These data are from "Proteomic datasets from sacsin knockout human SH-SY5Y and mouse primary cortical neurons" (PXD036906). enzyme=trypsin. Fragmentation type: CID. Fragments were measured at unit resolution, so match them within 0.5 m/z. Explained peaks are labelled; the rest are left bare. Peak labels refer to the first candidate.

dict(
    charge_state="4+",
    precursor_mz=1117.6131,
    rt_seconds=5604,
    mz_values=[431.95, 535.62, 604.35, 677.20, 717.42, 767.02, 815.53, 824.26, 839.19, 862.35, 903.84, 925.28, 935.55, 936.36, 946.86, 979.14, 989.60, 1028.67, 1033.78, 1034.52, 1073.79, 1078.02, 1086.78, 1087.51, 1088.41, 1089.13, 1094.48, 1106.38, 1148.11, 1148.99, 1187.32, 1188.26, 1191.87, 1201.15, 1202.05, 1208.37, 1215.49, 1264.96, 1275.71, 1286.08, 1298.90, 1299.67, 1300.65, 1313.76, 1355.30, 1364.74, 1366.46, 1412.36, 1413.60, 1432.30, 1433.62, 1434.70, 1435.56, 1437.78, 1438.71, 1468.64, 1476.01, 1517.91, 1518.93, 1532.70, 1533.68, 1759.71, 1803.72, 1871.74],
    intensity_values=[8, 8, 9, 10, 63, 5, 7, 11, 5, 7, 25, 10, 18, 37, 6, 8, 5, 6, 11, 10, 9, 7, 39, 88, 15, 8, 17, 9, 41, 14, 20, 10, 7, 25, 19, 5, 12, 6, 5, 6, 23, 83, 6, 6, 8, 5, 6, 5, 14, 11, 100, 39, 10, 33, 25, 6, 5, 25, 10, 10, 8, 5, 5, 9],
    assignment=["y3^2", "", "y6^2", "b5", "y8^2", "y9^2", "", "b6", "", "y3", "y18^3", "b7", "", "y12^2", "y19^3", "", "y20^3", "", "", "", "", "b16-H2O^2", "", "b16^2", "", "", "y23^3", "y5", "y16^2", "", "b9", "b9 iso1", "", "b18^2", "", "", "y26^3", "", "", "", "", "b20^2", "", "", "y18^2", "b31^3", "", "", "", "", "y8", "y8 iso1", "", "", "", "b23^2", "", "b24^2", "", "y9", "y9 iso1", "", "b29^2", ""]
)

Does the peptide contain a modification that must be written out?
Yes - a TMT 6/10/11-plex tag on the N-terminus, a TMT 6/10/11-plex tag on K16, a TMT 6/10/11-plex tag on K31 and a TMT 6/10/11-plex tag on K32.

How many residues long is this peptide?
A total of 32 residues.

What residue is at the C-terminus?
That is lysine (K).

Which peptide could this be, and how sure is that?
[TMT6plex]-AASAFFTYVSLNQEGK[TMT6plex]PMPVPQLVPETEDEK[TMT6plex]K[TMT6plex] 99%

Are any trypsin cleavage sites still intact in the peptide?
Missed cleavage count: 1; located after K31.

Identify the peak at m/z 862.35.
The signal at m/z 862.35 corresponds to y3, namely the last 3 residues (EKK), charge 1+.

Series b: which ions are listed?
b5, b6, b7, b9, b16, b18, b20, b23, b24, b29 and b31.

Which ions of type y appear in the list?
y3, y5, y6, y8, y9, y12, y16, y18, y19, y20, y23 and y26.